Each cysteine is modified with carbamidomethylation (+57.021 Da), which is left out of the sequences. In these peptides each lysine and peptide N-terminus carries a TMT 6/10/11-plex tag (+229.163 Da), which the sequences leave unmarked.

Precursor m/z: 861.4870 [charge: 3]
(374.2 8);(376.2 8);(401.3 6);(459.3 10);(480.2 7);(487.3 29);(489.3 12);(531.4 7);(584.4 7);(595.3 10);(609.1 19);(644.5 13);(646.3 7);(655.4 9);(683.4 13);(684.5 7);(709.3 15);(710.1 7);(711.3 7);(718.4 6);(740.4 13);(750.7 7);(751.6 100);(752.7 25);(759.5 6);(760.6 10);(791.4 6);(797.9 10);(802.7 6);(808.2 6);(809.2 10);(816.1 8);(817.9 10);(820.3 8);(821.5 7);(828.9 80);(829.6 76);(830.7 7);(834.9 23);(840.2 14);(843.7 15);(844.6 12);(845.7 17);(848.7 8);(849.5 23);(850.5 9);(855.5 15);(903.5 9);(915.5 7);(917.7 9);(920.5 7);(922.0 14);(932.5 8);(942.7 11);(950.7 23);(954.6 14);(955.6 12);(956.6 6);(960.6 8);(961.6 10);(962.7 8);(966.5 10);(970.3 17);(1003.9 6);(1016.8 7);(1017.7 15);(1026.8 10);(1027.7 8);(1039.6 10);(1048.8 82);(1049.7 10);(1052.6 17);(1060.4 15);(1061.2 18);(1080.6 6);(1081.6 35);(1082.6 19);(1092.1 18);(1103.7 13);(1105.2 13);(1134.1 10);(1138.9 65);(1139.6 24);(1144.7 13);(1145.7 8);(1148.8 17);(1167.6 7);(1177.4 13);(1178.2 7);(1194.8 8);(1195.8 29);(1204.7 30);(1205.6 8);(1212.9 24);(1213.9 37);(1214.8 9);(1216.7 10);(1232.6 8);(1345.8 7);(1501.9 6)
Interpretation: SGLPVGPEN[+0.9840]GVELSKEELIR (confident)
Molecular formula: C108[13C]8H194N26[15N]2O37
Error: +0.9 ppm
Cleavages seen: 15 of 19
Protein's organism: Homo sapiens
Residues the ladder does not order: P7-E8, K15-E17
Fragment annotation: 751.6 y11++, 1048.8 y17++, 1138.9 b10, 1081.6 b9, 1204.7 b19++, 487.3 b3, 1195.8 b19-H2O++, 950.7 y15++, 1082.6 b9 isotope, 922.0 y14++, 683.4 b5, 1105.2 y18++, 740.4 b6 or b13++, 1103.7 y7, 809.2 y12++, 1134.1 y19++, 459.3 a3, 1216.7 y8, 966.5 b8, 374.2 b2, 584.4 b4, 684.5 b5 isotope, 1016.8 y6, 1345.8 y9, 401.3 y3, 1501.9 y11

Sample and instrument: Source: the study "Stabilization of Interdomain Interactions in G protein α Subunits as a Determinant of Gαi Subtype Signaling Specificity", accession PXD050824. In terms of species, the sample is from Homo sapiens. The digest was prepared with trypsin. MS/MS on Orbitrap Fusion, fragmentation by CID. The fragment scans are low resolution (about ±0.5 m/z).